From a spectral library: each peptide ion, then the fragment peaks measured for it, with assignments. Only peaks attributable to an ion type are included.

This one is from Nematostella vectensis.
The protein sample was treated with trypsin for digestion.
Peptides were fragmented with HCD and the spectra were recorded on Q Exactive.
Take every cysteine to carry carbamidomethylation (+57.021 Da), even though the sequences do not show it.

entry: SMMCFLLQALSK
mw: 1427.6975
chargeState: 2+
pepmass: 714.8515
mz: [101.071, 104.053, 120.081, 129.102, 130.086, 133.043, 147.113, 191.085, 201.123, 216.133, 219.080, 234.145, 242.150, 261.160, 264.083, 280.111, 292.078, 308.107, 313.187, 347.228, 350.120, 418.266, 421.190, 426.271, 439.147, 510.152, 528.312, 529.299, 534.274, 540.296, 546.325, 552.231, 605.822, 659.409, 772.492, 919.560, 1079.592, 1210.633]
rel: [4.5, 52.8, 44.7, 32.7, 9.8, 14.4, 20.2, 93.0, 5.1, 7.6, 100.0, 45.4, 6.7, 4.6, 9.5, 10.0, 36.1, 12.8, 16.3, 19.1, 16.9, 33.7, 16.9, 8.1, 14.8, 5.8, 6.4, 14.5, 4.7, 6.6, 32.1, 5.4, 6.0, 55.4, 43.3, 63.9, 48.9, 28.6]
annotation: ["immonium Q", "immonium M", "immonium F", "y1-H2O", "y1-NH3", "immonium C(cam)", "y1", "a2", "int LS", "y2-H2O", "b2", "y2", "int LQ", "int FL", "int MC-CO", "int CF-CO", "int MC", "int CF", "int LQA", "y3", "b3", "y4", "int CFL", "int LLQA", "int MCF", "b4", "y5-H2O", "y5-NH3", "int CFLL", "y9++", "y5", "int MCFL", "y10++", "y6", "y7", "y8", "y9", "y10"]
Est. probability: 90%

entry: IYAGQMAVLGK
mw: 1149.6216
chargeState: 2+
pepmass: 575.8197
mz: [84.045, 84.081, 86.097, 101.071, 104.053, 129.066, 129.102, 130.086, 136.076, 147.113, 171.113, 187.108, 204.134, 207.113, 235.108, 249.160, 277.155, 317.217, 388.164, 416.286, 487.323, 618.362, 803.447, 874.481, 1037.534]
rel: [13.4, 15.8, 100.0, 11.7, 5.9, 6.0, 24.5, 8.3, 77.7, 10.5, 3.4, 23.0, 9.4, 4.1, 3.8, 83.2, 27.2, 8.9, 3.3, 4.6, 4.3, 4.7, 7.8, 17.8, 3.4]
annotation: ["immonium Q-NH3", "immonium K-NH3", "immonium L/I", "immonium Q", "immonium M", "int AG", "y1-H2O", "y1-NH3", "immonium Y", "y1", "int AV", "y2-NH3", "y2", "int YA-CO", "int YA", "a2", "b2", "y3", "int AGQM", "y4", "y5", "y6", "y8", "y9", "y10"]
Est. probability: 99%